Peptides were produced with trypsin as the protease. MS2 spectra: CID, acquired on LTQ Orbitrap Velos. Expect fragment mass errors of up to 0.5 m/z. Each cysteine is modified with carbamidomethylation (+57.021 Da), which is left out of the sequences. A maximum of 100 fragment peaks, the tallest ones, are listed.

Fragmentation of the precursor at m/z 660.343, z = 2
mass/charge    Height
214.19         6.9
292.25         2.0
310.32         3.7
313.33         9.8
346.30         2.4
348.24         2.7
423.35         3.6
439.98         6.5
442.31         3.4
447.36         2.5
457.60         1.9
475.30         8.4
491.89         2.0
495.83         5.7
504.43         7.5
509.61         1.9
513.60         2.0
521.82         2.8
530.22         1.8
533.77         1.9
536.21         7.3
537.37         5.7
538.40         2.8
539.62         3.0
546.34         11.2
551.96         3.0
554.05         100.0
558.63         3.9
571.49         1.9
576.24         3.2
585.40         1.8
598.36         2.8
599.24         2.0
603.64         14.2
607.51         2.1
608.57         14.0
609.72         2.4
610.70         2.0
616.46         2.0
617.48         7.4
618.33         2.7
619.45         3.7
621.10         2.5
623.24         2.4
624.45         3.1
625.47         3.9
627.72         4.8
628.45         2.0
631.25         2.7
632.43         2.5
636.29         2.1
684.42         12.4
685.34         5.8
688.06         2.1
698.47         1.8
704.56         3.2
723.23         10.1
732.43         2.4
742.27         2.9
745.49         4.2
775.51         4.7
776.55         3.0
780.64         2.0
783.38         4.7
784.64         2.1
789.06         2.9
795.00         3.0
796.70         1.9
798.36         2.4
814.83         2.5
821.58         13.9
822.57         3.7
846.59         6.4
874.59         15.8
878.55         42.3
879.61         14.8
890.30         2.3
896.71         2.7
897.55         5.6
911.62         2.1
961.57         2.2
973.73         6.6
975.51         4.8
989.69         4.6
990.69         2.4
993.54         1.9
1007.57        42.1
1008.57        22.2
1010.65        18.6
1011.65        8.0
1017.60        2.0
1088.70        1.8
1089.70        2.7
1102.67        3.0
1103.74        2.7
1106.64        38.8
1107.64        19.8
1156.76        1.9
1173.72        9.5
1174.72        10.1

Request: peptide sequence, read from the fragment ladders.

At charge 2+, a precursor m/z of 660.343 gives a neutral mass of 1318.671 Da.

y-ion series, C-terminus onward, starting at 19.018 (water plus a proton):
y2 310.32: +291.30 = a gap (could be C(+57.02) + M, or K/Q + Y, in either order)
y3 423.35: +113.03 = L/I
y4 537.37: +114.02 = N
y5 684.42: +147.05 = F
y6 821.58: +137.16 = H
y7 878.55: +56.97 = G
y8 1007.57: +129.02 = E
y9 1106.64: +99.07 = V
MH+ minus the last y ion: 213.04 = a gap (could be G + R, or N + V, in either order)

Take a proton (1.007) as the start and read the b series from the N-terminus:
b2 214.19: +213.18 = a gap (could be G + R, or N + V, in either order)
b3 313.33: +99.14 = V
b4 442.31: +128.98 = E
b ion 783.38: +341.07 = an unresolved gap
b ion 897.55: +114.17 = N
b ion 1010.65: +113.10 = L/I
b ion 1173.72: +163.07 = Y
Gap between the last b ion and the whole peptide (MH+, less water): 127.95 = K/Q

Putting the steps together: <213.18>VEGHFNLY(K/Q). This is not a full sequence. L = Leu or Ile.

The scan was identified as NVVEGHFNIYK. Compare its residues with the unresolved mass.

Gap 213.18 -> NV (213.111)
Its calculated mass is 1318.667 Da, and the precursor gives 1318.671.

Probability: 0.99
Interpreted peaks:
- y2, 310.32
- y3, 423.35
- y4, 537.37
- y5, 684.42
- y6, 821.58
- y7, 878.55
- y8, 1007.57
- y9, 1106.64
- y9²⁺, 554.05
- y10²⁺, 603.64
- b2, 214.19
- b3, 313.33
- b4, 442.31
- b7, 783.38
- b8, 897.55
- b9, 1010.65
- b10, 1173.72
- y2-H2O, 292.25
- b6-NH3, 619.45
- b9-NH3, 993.54
- y4 13C, 538.40
- y5 13C, 685.34
- y6 13C, 822.57
- y7 13C, 879.61
- y8 13C, 1008.57
- b9 13C, 1011.65
- y9 13C, 1107.64